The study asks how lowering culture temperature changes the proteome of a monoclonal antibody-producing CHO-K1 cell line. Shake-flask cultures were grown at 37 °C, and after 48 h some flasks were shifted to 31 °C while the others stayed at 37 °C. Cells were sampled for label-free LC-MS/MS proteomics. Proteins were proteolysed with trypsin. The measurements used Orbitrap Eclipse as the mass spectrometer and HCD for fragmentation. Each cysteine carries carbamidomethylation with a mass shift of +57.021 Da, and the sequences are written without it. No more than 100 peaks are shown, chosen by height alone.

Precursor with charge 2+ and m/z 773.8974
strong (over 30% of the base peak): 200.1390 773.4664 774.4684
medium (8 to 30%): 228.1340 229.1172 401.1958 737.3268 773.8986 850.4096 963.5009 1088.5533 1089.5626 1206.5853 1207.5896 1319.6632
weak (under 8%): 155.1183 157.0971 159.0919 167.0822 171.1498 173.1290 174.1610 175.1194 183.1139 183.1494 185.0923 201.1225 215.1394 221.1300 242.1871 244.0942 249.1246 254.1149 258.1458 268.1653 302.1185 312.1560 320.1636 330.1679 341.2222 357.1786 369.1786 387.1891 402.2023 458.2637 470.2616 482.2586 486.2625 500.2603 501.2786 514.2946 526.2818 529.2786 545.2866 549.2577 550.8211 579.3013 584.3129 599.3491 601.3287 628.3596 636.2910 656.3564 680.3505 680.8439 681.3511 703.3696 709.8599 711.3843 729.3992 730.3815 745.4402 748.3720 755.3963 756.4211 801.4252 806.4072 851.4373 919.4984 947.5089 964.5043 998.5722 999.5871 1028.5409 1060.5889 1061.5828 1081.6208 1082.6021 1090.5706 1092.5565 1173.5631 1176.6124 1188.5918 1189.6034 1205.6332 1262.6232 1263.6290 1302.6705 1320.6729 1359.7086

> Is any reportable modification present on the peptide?
None.

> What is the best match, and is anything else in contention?
1. NIINELLTSGDTEK	very high

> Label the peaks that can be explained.
200.1390 = a2, 228.1340 = b2, 258.1458 = y2-H2O, 341.2222 = b3, 357.1786 = int INE, 470.2616 = int IINE, 482.2586 = y9++, 549.2577 = y5, 584.3129 = b5, 636.2910 = y6, 680.3505 = b6-NH3, 681.3511 = b6-NH3 iso1, 737.3268 = y7, 773.8986 = precursor++, 850.4096 = y8, 963.5009 = y9, 964.5043 = y9 iso1, 998.5722 = b9, 1092.5565 = y10, 1188.5918 = y11-H2O, 1189.6034 = y11-H2O iso1, 1206.5853 = y11, 1207.5896 = y11 iso1, 1319.6632 = y12, 1320.6729 = y12 iso1